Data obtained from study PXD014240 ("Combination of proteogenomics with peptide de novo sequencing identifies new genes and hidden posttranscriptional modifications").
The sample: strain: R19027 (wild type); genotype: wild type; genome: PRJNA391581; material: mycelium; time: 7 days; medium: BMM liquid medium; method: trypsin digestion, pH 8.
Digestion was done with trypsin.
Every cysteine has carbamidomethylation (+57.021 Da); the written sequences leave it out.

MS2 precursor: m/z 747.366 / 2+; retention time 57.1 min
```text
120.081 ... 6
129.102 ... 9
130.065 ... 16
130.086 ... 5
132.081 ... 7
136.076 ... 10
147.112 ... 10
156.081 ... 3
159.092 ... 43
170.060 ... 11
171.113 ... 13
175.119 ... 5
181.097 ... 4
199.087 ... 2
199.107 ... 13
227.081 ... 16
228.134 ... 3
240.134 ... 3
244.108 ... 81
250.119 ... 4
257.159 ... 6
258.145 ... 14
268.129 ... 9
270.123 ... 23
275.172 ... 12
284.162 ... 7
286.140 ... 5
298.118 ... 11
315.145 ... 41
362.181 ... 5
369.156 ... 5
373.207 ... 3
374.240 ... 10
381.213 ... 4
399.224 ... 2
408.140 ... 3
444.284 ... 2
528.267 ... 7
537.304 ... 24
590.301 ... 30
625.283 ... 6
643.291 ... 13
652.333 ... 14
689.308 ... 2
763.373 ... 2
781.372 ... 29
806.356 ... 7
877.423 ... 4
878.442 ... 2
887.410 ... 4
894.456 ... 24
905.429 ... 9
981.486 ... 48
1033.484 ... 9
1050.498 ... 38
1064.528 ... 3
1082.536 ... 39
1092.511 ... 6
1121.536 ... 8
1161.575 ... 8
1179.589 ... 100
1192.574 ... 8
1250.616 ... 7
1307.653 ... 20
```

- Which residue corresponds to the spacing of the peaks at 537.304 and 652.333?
  Taking the difference yields 115.029, in agreement with aspartate (D), residue mass 115.027.

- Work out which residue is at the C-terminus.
  Lysine (K)

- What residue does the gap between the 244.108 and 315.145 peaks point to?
  Subtraction gives 71.037, which matches the residue mass of alanine (A) (71.037).

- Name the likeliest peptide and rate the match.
  WGAPTSLEDYVQK
Assignment confidence: very strong, 99%

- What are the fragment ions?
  [(147.112, "y1"), (275.172, "y2"), (374.240, "y3"), (537.304, "y4"), (652.333, "y5"), (781.372, "y6"), (894.456, "y7"), (981.486, "y8"), (1082.536, "y9"), (1179.589, "y10"), (590.301, "y10++"), (1250.616, "y11"), (1307.653, "y12"), (244.108, "b2"), (315.145, "b3"), (129.102, "y1-H2O"), (130.086, "y1-NH3"), (257.159, "y2-H2O"), (258.145, "y2-NH3"), (763.373, "y6-H2O"), (877.423, "y7-NH3"), (1064.528, "y9-H2O"), (1161.575, "y10-H2O"), (171.113, "internal-PT-CO"), (181.097, "internal-PT-H2O"), (199.107, "internal-PT"), (228.134, "internal-VQ"), (268.129, "internal-PTS-H2O"), (286.140, "internal-PTS"), (399.224, "internal-PTSL"), (408.140, "internal-EDY"), (528.267, "internal-PTSLE"), (643.291, "internal-PTSLED"), (136.076, "imm. Y"), (159.092, "imm. W")]
Further peaks fit a co-eluting peptide: STIAAPSEFGTWAR, 2+, precursor 747.37. Ions: y1 175.119, b4 373.207, y9 1050.498, y10 1121.536, y11 1192.574